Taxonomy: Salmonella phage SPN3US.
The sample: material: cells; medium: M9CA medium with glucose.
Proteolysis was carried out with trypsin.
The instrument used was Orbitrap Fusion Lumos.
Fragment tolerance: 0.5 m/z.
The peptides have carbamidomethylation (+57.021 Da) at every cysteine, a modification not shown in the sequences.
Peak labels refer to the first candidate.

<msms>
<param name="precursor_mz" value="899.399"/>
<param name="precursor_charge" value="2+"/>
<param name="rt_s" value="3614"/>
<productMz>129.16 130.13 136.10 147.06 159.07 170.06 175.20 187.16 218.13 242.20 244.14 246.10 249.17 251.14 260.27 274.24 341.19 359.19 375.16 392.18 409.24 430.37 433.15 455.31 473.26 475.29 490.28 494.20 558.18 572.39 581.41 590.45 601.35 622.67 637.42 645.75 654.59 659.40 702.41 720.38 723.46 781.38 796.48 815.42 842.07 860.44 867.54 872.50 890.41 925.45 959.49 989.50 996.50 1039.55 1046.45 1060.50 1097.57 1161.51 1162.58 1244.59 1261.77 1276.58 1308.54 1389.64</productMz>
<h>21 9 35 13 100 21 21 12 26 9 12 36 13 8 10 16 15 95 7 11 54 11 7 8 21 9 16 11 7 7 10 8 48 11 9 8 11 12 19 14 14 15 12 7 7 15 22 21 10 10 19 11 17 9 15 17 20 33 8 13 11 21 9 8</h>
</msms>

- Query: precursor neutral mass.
  Taking the proton mass 1.00728 off the m/z and then multiplying by 2 gives 1796.783 Da.

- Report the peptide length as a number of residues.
  It has 15 residues.

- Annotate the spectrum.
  {"y1-H2O": 129.16, "y1": 147.06, "imm W": 159.07, "y2-H2O": 242.20, "y2": 260.27, "b3-H2O": 341.19, "b3": 359.19, "b4": 490.28, "y4": 494.20, "y10-H2O^2+": 572.39, "y10^2+": 581.41, "b5": 637.42, "b6-H2O or y12^2+": 720.38, "y6": 723.46, "a7": 781.38, "y14^2+": 842.07, "y7": 860.44, "precursor-H2O^2+": 890.41, "y8": 989.50, "y9": 1060.50, "y10": 1161.51, "y10 iso1": 1162.58, "a11": 1276.58, "y11": 1308.54}

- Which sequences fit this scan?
  DGWMFTAEHTQSM[+15.9949]LK (prob. 0.99)

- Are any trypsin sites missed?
  None.

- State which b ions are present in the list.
  b3, b4 and b5.